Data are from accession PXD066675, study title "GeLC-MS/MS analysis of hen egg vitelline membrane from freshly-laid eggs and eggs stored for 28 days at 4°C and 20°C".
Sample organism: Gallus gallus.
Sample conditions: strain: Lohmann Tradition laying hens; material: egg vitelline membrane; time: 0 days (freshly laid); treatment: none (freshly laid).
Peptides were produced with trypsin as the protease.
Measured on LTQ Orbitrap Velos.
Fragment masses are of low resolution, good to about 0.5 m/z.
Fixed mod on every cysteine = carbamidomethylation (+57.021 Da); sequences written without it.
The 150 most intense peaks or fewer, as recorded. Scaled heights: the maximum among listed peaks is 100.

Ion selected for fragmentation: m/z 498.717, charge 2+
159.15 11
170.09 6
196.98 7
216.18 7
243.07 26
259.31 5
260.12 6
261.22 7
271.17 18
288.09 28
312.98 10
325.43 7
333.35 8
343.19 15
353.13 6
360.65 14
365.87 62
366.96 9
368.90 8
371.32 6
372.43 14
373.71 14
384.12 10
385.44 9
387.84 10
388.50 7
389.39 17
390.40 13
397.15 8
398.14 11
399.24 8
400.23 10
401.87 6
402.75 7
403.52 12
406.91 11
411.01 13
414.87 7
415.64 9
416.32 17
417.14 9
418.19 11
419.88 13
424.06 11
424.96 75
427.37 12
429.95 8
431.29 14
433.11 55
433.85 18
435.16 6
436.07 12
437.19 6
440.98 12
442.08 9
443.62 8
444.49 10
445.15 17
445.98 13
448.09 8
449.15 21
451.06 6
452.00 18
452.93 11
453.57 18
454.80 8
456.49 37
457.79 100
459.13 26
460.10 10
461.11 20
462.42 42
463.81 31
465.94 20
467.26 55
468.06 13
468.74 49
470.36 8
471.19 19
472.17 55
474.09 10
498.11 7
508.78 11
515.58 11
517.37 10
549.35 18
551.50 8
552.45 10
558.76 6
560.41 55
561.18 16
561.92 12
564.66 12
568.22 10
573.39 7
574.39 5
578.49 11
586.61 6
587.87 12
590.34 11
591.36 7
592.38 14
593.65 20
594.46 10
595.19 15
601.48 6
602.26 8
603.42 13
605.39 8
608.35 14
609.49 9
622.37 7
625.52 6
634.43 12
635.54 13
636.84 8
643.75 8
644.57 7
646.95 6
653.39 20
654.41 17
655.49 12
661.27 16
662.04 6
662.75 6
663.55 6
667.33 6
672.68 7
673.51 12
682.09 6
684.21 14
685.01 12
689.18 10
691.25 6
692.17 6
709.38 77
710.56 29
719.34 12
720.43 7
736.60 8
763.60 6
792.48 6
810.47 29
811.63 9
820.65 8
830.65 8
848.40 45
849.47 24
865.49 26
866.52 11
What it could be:
- WTCCKEI (90%)
Explained intensity: 12% | Bonds covered: 6 of 6 | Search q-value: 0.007 | Precursor neutral mass: 995.419 Da | Order not fixed by the main ion series: none
Peak identities:
709.38: y5
810.47: y6
710.56: y5 isotope
288.09: b2
865.49: b6
549.35: y4
389.39: y3
608.35: b4
866.52: b6 isotope
811.63: y6 isotope
261.22: y2
260.12: a2
792.48: y6-H2O
371.32: y3-H2O